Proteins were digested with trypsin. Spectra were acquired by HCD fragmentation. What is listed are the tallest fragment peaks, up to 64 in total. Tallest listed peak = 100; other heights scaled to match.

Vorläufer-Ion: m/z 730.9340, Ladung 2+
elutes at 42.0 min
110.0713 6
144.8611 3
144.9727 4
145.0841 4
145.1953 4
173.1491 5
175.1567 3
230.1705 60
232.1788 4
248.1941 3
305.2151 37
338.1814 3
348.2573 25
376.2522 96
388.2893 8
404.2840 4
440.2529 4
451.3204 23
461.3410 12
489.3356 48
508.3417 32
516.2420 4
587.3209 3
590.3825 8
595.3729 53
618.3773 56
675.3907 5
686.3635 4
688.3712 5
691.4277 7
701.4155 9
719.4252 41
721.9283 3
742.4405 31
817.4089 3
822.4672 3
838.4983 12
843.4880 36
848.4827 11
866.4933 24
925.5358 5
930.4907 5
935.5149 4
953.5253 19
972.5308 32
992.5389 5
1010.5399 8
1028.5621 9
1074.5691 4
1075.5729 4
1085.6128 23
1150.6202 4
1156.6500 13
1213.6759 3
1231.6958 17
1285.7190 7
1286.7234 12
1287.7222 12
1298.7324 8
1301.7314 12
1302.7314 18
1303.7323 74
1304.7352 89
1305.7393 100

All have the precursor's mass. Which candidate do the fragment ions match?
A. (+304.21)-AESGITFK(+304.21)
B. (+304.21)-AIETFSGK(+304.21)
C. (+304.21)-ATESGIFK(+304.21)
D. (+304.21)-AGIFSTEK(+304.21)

Candidate B, (+304.21)-AIETFSGK(+304.21). Matched b and y ion counts: 4 for A, 14 for B, 4 for C and 4 for D.

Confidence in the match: very high
Interpreted peaks: {"y1": 451.3204, "y2": 508.3417, "y3": 595.3729, "y4": 742.4405, "y5": 843.4880, "y6": 972.5308, "y7": 1085.6128, "b1": 376.2522, "b2": 489.3356, "b3": 618.3773, "b4": 719.4252, "b5": 866.4933, "b6": 953.5253, "b7": 1010.5399, "b4-H2O": 701.4155, "b5-H2O": 848.4827, "b6-H2O": 935.5149, "b7-H2O": 992.5389, "a1": 348.2573, "a2": 461.3410, "a3": 590.3825, "a4": 691.4277, "a5": 838.4983, "a6": 925.5358, "parent-H2O++": 721.9283, "whole tag": 305.2151}